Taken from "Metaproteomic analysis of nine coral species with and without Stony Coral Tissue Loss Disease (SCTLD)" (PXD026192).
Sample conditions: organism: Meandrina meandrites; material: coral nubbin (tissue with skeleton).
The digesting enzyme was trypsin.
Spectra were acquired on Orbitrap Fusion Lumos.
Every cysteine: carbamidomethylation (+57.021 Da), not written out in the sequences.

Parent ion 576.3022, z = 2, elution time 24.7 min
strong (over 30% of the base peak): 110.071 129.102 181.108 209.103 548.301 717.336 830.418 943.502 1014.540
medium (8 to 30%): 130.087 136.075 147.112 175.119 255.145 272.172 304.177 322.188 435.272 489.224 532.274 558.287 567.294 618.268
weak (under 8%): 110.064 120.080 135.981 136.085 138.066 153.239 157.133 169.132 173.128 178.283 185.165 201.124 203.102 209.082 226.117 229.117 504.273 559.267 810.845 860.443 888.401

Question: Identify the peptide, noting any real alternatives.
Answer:
1. HALIVEGCPR | near certain, 99%

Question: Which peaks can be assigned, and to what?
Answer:
110.071: H immonium
175.119: y1
181.108: a2
201.124: VE-CO internal
209.103: b2
229.117: VE internal
255.145: y2-NH3
272.172: y2
304.177: b3-H2O
322.188: b3
435.272: b4
489.224: y4
567.294: p-H2O 2+
618.268: y5
717.336: y6
830.418: y7
943.502: y8
1014.540: y9